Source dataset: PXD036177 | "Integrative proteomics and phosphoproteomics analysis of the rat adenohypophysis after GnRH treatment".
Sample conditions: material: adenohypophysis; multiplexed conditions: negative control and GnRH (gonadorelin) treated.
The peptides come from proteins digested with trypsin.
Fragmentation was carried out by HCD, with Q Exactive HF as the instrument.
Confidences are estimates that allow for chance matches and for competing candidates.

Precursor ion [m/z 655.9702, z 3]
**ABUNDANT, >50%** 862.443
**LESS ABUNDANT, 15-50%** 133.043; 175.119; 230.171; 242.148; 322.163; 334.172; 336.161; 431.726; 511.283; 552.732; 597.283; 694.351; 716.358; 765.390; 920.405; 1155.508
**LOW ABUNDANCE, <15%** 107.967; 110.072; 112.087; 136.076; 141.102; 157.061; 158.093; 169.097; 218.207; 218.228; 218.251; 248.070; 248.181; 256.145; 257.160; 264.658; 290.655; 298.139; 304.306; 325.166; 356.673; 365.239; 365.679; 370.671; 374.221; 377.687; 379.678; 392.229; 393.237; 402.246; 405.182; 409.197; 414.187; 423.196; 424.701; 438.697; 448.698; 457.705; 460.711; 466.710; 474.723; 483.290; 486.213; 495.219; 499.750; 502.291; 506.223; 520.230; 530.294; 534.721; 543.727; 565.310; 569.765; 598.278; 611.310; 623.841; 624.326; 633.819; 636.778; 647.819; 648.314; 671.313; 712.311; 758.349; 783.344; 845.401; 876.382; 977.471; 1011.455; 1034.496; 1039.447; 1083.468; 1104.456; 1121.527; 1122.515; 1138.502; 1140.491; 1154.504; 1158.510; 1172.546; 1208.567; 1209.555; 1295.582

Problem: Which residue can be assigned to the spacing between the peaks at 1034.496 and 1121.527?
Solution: It works out to 87.031, which fits serine (S) (residue mass 87.032).

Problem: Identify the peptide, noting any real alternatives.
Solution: [TMT6plex]-GSHC[Carbamidomethyl]SSSGDPAEYNLR - near certain, 99%

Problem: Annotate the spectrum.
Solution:
862.443  y7
511.283  b3
552.732  b9^2
175.119  y1
336.161  b4^2
133.043  Imm-C(cam)
230.171  tag ion
765.390  y6
431.726  y7^2
694.351  y5
565.310  y4
1034.496  y9
1121.527  y10
1104.456  b9
414.187  b6-18^2
379.678  b5^2
483.290  a3
1208.567  y11
256.145  b3^2
110.072  Imm-H
370.671  b5-18^2
374.221  b2
671.313  b4
169.097  PA internal
1295.582  y12
457.705  b7-18^2
486.213  b8-18^2
423.196  b6^2
136.076  Imm-Y
141.102  PA-28 internal
402.246  y3
112.087  Imm-R-17
977.471  y8
543.727  b9-18^2
758.349  b5
298.139  PAE internal
248.070  C[Carbamidomethyl]S internal
495.219  b8^2
636.778  b11^2
466.710  b7^2
158.093  y1-17
Probable second peptide in the scan: [TMT6plex]-YHADC[Carbamidomethyl]YVR, charge 2, m/z 656.82; its peaks: b2 530.294, y4 597.283, y5 712.311, b4 716.358, y6 783.344, b5 876.382, y7 920.405, b6 1039.447